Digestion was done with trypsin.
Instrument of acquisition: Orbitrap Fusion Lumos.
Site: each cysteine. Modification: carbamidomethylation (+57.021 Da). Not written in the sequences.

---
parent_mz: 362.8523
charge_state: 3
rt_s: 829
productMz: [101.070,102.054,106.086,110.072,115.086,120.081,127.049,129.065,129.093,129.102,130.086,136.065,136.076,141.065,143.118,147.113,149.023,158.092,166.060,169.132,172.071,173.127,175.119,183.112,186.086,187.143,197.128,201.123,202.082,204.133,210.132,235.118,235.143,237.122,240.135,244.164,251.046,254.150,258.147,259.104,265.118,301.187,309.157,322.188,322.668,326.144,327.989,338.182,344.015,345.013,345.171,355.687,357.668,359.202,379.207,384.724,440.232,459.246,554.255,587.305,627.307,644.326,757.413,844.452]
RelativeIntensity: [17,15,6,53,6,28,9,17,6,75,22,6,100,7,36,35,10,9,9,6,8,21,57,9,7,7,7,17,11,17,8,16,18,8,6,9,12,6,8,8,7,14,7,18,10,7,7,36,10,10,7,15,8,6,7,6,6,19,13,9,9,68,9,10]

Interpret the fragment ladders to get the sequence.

Since the precursor at m/z 362.8523 has charge 3+, its neutral mass is 1085.535 Da.

y ladder (C-terminus first), start = water + proton (19.018):
y1 175.119: +156.101 = R
y2 322.188: +147.069 = F
y3 459.246: +137.058 = H
y4 587.305: +128.059 = Q
y5 644.326: +57.021 = G
y6 757.413: +113.087 = L/I
y7 844.452: +87.039 = S
Interval from the last y ion to the full peptide (MH+): 242.09 = possibly N + Q (order not shown)

From these steps alone: [242.09]SLGQHFR. Leu and Ile weigh the same, so both are written L.

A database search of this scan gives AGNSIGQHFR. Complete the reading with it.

AGN weighs 242.102, for the gap of 242.09.
Total: 1085.537 Da calculated, 1085.535 Da from the precursor.

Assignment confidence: 99%
Peak identities:
- a2, 101.07
- Imm-H, 110.07
- Imm-F, 120.08
- b2, 129.07
- y1-NH3, 158.09
- y1, 175.12
- int(SIG-H2O), 240.14
- int(SIG), 258.15
- int(GNS), 259.10
- y2, 322.19
- y5++, 322.67
- y6++, 379.21
- y3, 459.25
- y4, 587.31
- y5-NH3, 627.31
- y5, 644.33
- y6, 757.41
- y7, 844.45